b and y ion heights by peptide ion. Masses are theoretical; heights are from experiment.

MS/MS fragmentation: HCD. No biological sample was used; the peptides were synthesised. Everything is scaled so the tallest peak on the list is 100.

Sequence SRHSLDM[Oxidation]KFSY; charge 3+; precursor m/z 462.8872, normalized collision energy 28
182.081; 100 <y1>
191.103; 15 <b3++>
234.619; 48 <b4++>
244.140; 15 <b2>
269.113; 43 <y2>
291.161; 25 <b5++>
348.675; 68 <b6++>
381.199; 61 <b3>
403.673; 5 <y6++>
416.182; 5 <y3>
422.193; 16 <b7++>
460.215; 4 <y7++>
468.231; 71 <b4>
486.240; 29 <b8++>
503.731; 3 <y8++>
544.277; 18 <y4>
559.774; 34 <b9++>
581.315; 19 <b5>
603.290; 42 <b10++>
691.312; 17 <y5>
696.342; 24 <b6>
806.339; 37 <y6>
843.378; 9 <b7>
919.423; 4 <y7>
971.473; 2 <b8>
1006.455; 2 <y8>

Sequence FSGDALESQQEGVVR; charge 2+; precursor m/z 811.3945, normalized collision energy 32
175.119; 29 <y1>
235.108; 22 <b2>
274.187; 12 <y2>
407.156; 18 <b4>
430.277; 23 <y4>
478.193; 11 <b5>
559.320; 20 <y5>
591.277; 5 <b6>
687.378; 16 <y6>
815.437; 20 <y7>
902.469; 100 <y8>
1031.512; 91 <y9>
1144.596; 52 <y10>
1215.633; 21 <y11>
1330.660; 7 <y12>
1387.681; 20 <y13>
1474.713; 7 <y14>

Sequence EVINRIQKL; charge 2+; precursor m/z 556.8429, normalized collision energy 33
132.102; 5 <y1>
229.118; 40 <b2>
260.197; 41 <y2>
342.202; 2 <b3>
386.245; 8 <y6++>
388.255; 4 <y3>
442.787; 26 <y7++>
491.296; 21 <b8++>
492.322; 12 <y8++>
501.340; 3 <y4>
612.346; 21 <b5>
657.441; 9 <y5>
725.430; 20 <b6>
771.484; 60 <y6>
853.489; 57 <b7>
884.568; 100 <y7>
981.584; 7 <b8>
983.636; 4 <y8>

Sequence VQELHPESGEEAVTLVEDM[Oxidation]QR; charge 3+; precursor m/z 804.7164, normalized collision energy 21
175.119; 5 <y1>
228.134; 4 <b2>
303.178; 5 <y2>
357.177; 2 <b3>
397.179; 4 <y6++>
450.213; 7 <y3>
453.721; 7 <y7++>
470.261; 1 <b4>
504.245; 16 <y8++>
553.779; 7 <y9++>
565.240; 26 <y4>
589.298; 2 <y10++>
607.320; 6 <b5>
618.281; 17 <b11++>
653.799; 62 <b12++>
694.282; 73 <y5>
703.333; 39 <b13++>
718.340; 2 <y12++>
746.851; 3 <y13++>
753.857; 42 <b14++>
793.351; 100 <y6>
810.399; 29 <b15++>
859.933; 17 <b16++>
906.435; 29 <y7>
924.455; 5 <b17++>
981.968; 3 <b18++>
1007.483; 52 <y8>
1055.486; 2 <b19++>
1106.551; 7 <y9>
1177.588; 2 <y10>
1235.554; 4 <b11>
1306.591; 12 <b12>
1405.659; 11 <b13>
1506.707; 3 <b14>

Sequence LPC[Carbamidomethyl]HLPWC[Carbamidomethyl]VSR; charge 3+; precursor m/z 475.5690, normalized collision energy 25
175.119; 2 <y1>
181.113; 1 <y3++>
211.144; 4 <b2>
254.620; 2 <b4++>
261.129; 5 <y4++>
262.151; 8 <y2>
311.163; 4 <b5++>
354.168; 1 <y5++>
359.689; 5 <b6++>
361.219; 22 <y3>
371.175; 1 <b3>
402.695; 62 <y6++>
452.729; 8 <b7++>
459.237; 5 <y7++>
508.234; 37 <b4>
521.250; 45 <y4>
527.766; 7 <y8++>
532.744; 4 <b8++>
607.781; 22 <y9++>
621.318; 23 <b5>
656.308; 100 <y10++>
707.329; 17 <y5>
718.370; 2 <b6>
804.382; 40 <y6>
904.450; 2 <b7>
917.466; 6 <y7>
1054.525; 4 <y8>
1064.480; 1 <b8>

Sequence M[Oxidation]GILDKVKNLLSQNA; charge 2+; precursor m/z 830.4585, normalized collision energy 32
204.098; 31 <y2>
205.064; 32 <b2>
318.148; 100 <b3>
332.156; 18 <y3>
419.188; 12 <y4>
546.259; 12 <b5>
728.913; 8 <b13++>
773.423; 25 <b7>
887.495; 11 <y8>
901.518; 9 <b8>
1015.560; 12 <b9>
1114.658; 9 <y10>
1128.645; 13 <b10>
1229.685; 12 <y11>
1241.729; 19 <b11>
1342.769; 12 <y12>

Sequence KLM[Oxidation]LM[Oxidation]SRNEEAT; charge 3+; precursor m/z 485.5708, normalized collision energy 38
120.066; 100 <y1>
191.103; 11 <y2>
195.114; 1 <b3++>
242.186; 7 <b2>
389.222; 6 <b3>
446.741; 3 <b7++>
502.306; 7 <b4>
503.762; 7 <b8++>
568.284; 21 <b9++>
632.805; 15 <b10++>
668.323; 2 <b11++>
806.364; 1 <y7>

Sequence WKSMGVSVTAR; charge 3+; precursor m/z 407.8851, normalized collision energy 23
158.094; 1 <b2++>
174.106; 2 <y3++>
175.119; 6 <y1>
223.640; 7 <y4++>
246.156; 9 <y2>
267.156; 16 <y5++>
295.641; 1 <b5++>
315.182; 2 <b2>
316.690; 1 <y6++>
345.176; 3 <b6++>
347.204; 100 <y3>
388.692; 5 <b7++>
402.214; 14 <b3>
438.226; 1 <b8++>
446.272; 35 <y4>
454.237; 1 <y9++>
488.750; 1 <b9++>
518.284; 6 <y10++>
533.304; 89 <y5>
590.276; 20 <b5>
632.373; 1 <y6>
689.344; 18 <b6>
776.376; 13 <b7>
875.444; 1 <b8>
907.467; 1 <y9>

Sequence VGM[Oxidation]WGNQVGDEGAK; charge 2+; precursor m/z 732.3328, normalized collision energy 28
147.113; 15 <y1>
157.097; 8 <b2>
275.171; 23 <y3>
304.133; 70 <b3>
404.214; 27 <y4>
490.212; 15 <b4>
519.241; 16 <y5>
547.233; 11 <b5>
576.262; 90 <y6>
580.770; 14 <y11++>
654.288; 41 <y12++>
661.276; 6 <b6>
675.331; 44 <y7>
682.799; 19 <y13++>
789.335; 11 <b7>
803.389; 27 <y8>
888.403; 9 <b8>
917.432; 36 <y9>
974.454; 100 <y10>
1060.452; 6 <b10>
1160.533; 81 <y11>
1364.590; 8 <y13>

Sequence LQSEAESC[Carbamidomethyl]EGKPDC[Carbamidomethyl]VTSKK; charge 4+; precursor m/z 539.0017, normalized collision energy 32
147.113; 13 <y1>
232.147; 4 <y4++>
242.150; 69 <b2>
275.208; 8 <y2>
329.182; 10 <b3>
361.697; 6 <y6++>
362.240; 14 <y3>
458.225; 15 <b4>
463.287; 45 <y4>
467.737; 27 <y8++>
470.223; 17 <y12+++>
499.234; 17 <y13+++>
529.262; 18 <b5>
531.784; 6 <y9++>
560.295; 51 <y10++>
562.356; 10 <y5>
565.927; 9 <y15+++>
624.816; 51 <y11++>
637.952; 12 <y17+++>
658.304; 14 <b6>
669.631; 2 <b18+++>
704.832; 57 <y12++>
722.387; 13 <y6>
745.336; 2 <b7>
748.348; 95 <y13++>
812.869; 35 <y14++>
837.413; 5 <y7>
848.387; 100 <y15++>
912.909; 6 <y16++>
934.466; 65 <y8>
956.425; 2 <y17++>
1119.583; 5 <y10>

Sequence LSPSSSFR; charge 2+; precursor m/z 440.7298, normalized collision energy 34
175.119; 33 <y1>
201.123; 21 <b2>
322.187; 10 <y2>
340.672; 97 <y6++>
409.219; 7 <y3>
496.251; 37 <y4>
583.283; 100 <y5>
680.336; 84 <y6>
767.368; 13 <y7>

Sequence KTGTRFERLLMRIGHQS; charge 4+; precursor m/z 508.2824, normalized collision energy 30
106.050; 17 <y1>
233.130; 2 <y6+++>
234.108; 10 <y2>
404.233; 2 <y10+++>
488.770; 9 <b8++>
496.270; 4 <y12+++>
497.286; 11 <b12+++>
548.303; 3 <y13+++>
553.987; 2 <b14+++>
599.674; 100 <b15+++>
600.993; 16 <y15+++>
634.676; 70 <y16+++>
642.360; 11 <b16+++>
697.374; 3 <y6>
830.477; 2 <b14++>